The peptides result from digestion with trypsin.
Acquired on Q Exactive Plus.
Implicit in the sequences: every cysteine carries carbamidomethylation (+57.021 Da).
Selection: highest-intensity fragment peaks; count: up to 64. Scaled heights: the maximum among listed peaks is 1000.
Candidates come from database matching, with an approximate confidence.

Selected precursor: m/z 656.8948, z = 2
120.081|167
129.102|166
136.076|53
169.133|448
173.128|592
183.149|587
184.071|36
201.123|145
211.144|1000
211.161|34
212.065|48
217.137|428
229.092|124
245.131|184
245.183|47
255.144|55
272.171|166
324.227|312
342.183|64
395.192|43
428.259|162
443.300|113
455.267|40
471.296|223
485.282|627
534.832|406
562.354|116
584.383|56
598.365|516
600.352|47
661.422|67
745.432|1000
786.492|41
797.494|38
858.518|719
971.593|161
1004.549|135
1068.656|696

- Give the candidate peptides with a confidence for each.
  - LMPLIFIGGVPR, probability 99%

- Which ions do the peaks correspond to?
  211.144 (internal PL); 745.432 (y7); 858.518 (y8); 1068.656 (y10); 485.282 (y5); 183.149 (internal PL-CO); 598.365 (y6); 217.137 (a2); 534.832 (y10^2); 324.227 (internal PLI); 471.296 (internal PLIF); 245.131 (b2); 120.081 (F immonium); 272.171 (y2); 428.259 (y4); 971.593 (y9); 342.183 (b3); 584.383 (internal PLIFI); 255.144 (y2-NH3); 600.352 (y11^2); 455.267 (b4)

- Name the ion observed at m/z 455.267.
  The annotation at m/z 455.267 is b4, which stands for the first 4 residues (LMPL), charge 1+.

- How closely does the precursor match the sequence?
  The error is +1.0 ppm relative to the theoretical m/z of 656.8941.

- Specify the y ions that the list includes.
  y2, y4, y5, y6, y7, y8, y9, y10 and y11.